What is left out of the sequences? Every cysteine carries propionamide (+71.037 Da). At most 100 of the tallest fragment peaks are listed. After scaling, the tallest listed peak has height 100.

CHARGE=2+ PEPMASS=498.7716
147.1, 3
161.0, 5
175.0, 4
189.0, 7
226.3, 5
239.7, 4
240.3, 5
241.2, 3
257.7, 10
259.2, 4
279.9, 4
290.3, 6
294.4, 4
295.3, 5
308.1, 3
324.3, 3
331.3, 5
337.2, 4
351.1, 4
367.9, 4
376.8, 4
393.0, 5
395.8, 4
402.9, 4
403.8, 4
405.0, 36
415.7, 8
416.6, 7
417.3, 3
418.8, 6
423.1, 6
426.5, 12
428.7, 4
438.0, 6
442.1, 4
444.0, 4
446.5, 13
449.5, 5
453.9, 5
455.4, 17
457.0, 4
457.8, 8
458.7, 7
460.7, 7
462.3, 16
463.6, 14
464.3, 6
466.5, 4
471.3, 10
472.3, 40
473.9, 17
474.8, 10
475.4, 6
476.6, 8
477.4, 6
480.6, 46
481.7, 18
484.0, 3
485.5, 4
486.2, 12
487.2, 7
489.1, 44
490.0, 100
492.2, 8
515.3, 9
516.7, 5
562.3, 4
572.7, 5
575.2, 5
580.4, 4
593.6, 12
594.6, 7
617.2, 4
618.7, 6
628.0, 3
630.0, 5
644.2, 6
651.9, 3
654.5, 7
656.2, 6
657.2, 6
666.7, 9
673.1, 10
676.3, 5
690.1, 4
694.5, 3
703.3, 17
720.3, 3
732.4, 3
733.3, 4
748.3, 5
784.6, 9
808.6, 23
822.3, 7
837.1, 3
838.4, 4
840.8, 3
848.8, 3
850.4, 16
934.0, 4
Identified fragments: 147.1: y1; 405.0: y7^2+; 455.4: y8^2+; 464.3: y4; 490.0: precursor-H2O^2+; 515.3: b5-H2O; 593.6: y5; 703.3: b7; 808.6: y7; 850.4: b8
Candidate: STSKEAVFK
Assignment confidence: almost certain
Modifications: none | Monoisotopic mass: 995.5288 Da | Share of listed intensity explained: 27% | Bonds covered: 6 of 8 | From protein: D-3-phosphoglycerate dehydrogenase (CPZ25_016590, A0A4P9CDB3) | Protein positions: 185-193 | Order taken from the database: S3-K4, A6-V7

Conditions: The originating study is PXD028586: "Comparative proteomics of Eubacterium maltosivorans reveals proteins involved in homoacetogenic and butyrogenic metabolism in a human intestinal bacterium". Organism of origin: Eubacterium maltosivorans. Sample conditions: material: cells; time: late exponential phase. Cleavage enzyme: trypsin. Instrument: LTQ Orbitrap; fragmentation: CID. Fragments were measured at unit resolution, so match them within 0.5 m/z.